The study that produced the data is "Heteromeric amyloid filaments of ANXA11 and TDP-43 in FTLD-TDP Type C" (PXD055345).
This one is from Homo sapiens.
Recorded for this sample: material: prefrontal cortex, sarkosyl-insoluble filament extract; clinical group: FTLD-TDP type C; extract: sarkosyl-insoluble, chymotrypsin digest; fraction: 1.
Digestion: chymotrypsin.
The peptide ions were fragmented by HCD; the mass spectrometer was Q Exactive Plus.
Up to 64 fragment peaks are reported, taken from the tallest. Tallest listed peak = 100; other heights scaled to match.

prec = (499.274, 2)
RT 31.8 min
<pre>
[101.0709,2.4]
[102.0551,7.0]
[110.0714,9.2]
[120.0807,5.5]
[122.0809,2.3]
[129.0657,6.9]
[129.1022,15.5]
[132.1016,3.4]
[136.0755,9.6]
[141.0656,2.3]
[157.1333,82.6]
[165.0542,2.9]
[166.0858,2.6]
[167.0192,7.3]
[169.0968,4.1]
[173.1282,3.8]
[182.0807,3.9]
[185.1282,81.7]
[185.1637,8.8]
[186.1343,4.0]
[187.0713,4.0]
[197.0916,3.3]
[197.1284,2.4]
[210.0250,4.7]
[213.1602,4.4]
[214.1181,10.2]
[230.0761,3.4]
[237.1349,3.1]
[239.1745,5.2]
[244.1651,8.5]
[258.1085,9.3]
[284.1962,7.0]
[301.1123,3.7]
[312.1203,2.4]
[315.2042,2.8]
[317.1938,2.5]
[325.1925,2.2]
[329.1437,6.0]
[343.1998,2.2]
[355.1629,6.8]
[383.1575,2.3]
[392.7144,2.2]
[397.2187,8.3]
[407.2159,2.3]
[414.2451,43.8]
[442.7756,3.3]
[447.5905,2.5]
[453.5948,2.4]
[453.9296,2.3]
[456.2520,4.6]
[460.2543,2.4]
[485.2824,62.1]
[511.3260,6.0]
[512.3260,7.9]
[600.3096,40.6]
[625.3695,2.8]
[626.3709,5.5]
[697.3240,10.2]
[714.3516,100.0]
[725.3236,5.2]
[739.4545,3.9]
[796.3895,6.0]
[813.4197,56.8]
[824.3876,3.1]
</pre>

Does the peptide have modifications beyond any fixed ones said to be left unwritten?
No, nothing to report.

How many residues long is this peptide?
10 amino acid residues.

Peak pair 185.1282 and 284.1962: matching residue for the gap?
The gap equals 99.0680 and corresponds to valine (V), which has a residue mass of 99.0684.

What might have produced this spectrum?
ALVNDAPRAA
Certainty: 0.99
Alternatives: -

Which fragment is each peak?
y7+: 714.35
a2+: 157.13
b2+: 185.13
y5+: 485.28
y8+: 813.42
y4+: 414.25
y6+: 600.31
y7-NH3+: 697.32
int VN: 214.12
int LV-CO: 185.16
y4-NH3+: 397.22
b3+: 284.20
int VND: 329.14
y8-NH3+: 796.39
int LV: 213.16
int AP: 169.10
int DA: 187.07
int NDA: 301.11
int ND: 230.08
y3+: 317.19
y8++: 407.22